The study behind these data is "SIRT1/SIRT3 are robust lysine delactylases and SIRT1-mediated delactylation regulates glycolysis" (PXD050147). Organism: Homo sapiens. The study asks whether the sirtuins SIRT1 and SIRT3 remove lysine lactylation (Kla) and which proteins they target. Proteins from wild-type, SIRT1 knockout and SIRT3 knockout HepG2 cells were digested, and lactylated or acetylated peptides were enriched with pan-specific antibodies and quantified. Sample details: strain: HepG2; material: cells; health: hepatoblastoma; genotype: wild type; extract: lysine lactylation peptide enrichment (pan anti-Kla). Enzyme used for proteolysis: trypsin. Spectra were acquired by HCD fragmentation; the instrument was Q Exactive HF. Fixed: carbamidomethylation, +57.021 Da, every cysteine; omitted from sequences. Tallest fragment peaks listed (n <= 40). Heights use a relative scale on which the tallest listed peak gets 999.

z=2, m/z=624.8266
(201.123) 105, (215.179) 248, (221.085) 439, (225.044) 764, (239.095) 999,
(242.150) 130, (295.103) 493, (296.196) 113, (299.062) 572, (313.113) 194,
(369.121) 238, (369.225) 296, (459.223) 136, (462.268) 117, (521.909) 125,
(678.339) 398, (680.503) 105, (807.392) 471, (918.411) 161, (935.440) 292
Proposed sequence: LSLQESESK(lac)R [75%]
Neutral mass: 1247.639 Da
Peaks accounted for:
(201.123) 105 b2, (215.179) 248 none, (221.085) 439 none, (225.044) 764 none, (239.095) 999 none,
(242.150) 130 none, (295.103) 493 none, (296.196) 113 b3-H2O, (299.062) 572 none, (313.113) 194 none,
(369.121) 238 none, (369.225) 296 none, (459.223) 136 y7-H2O++, (462.268) 117 y3, (521.909) 125 none,
(678.339) 398 y5, (680.503) 105 none, (807.392) 471 y6, (918.411) 161 y7-NH3, (935.440) 292 y7